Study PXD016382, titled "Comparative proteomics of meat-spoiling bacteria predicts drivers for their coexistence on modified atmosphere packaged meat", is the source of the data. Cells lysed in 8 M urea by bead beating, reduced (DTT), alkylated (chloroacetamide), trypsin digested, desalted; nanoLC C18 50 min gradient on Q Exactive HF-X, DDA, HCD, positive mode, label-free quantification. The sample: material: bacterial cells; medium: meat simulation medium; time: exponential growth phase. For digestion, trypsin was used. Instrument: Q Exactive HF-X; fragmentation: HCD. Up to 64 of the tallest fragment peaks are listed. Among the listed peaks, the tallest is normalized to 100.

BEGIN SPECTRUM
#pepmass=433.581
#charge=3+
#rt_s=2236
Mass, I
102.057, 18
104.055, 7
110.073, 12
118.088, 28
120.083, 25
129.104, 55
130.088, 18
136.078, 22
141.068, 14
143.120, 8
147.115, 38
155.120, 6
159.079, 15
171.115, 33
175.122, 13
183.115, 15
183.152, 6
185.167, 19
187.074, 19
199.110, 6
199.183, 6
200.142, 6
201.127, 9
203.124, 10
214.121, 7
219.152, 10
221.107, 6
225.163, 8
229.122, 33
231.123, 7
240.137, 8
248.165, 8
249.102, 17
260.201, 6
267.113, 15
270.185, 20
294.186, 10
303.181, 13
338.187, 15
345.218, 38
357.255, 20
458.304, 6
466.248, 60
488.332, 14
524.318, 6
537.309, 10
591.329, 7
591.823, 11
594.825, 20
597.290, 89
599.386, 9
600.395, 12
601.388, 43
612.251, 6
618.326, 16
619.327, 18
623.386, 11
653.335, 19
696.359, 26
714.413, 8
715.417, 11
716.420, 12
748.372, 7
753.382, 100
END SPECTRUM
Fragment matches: y1 147.115; y2 248.165; y3 345.218; y4 458.304; y1-17 130.088; y10-18^2 591.329; y10-17^2 591.823; a2 200.142; imm H 110.073; imm Y 136.078
Putative IDs:
  VQEHYAIIPTK, 90%
Calculated monoisotopic mass: 1297.7030 Da
Explained intensity: 14%
Bond coverage: 4 of 10
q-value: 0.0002
Residues whose order the peaks leave open: V1-I7